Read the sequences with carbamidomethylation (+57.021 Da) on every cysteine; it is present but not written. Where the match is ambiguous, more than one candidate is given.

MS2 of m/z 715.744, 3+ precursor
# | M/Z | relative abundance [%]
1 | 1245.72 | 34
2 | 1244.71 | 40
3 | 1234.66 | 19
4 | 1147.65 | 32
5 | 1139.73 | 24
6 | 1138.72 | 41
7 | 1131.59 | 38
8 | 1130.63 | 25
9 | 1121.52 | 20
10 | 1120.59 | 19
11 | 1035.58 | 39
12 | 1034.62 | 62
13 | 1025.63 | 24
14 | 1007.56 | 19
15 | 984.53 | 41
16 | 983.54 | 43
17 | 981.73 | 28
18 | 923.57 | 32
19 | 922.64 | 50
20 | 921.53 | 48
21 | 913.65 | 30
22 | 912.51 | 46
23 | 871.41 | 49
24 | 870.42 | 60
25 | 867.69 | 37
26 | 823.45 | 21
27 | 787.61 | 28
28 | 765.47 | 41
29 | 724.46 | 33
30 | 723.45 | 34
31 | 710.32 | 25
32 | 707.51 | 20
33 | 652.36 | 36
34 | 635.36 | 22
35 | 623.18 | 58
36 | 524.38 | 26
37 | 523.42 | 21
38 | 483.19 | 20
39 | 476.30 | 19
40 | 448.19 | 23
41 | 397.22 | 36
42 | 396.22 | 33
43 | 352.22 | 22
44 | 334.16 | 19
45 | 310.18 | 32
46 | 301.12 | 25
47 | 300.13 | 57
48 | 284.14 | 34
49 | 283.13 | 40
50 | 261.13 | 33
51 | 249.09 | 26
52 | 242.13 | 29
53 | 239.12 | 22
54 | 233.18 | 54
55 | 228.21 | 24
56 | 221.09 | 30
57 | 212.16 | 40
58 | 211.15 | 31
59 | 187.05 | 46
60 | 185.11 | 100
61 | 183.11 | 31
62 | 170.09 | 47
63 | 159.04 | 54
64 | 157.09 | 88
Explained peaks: 212.16 y2+; 283.13 y3+; 396.22 y4+; 524.38 y5+; 652.36 y6+; 765.47 y7+; 912.51 y8+; 1025.63 y9+; 1138.72 y10+; 867.69 y15++; 185.11 b2+; 448.19 b8++; 1007.56 b9+; 1120.59 b10+; 635.36 y6-NH3+; 157.09 a2+; 913.65 y8+ iso1; 1139.73 y10+ iso1
Interpretation: ALVQTEDHLLLFLQQLAGK(+8.01)
Probability correct: 0.99
Modifications: a heavy SILAC label on K19; Elemental formula: C92[13C]6H161N23[15N]2O28; Calculated mass: 2144.2085 Da; Observed mass: 2144.210 Da; Order not shown by the fragments: A1-L2, V3-Q4, T5-H8, G18-K19

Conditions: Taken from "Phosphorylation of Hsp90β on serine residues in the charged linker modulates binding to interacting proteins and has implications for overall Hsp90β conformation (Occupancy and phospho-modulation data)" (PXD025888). Species: Homo sapiens. The mass spectrometer used for acquisition was Orbitrap Fusion. Fragment m/z values are accurate only to about 0.5.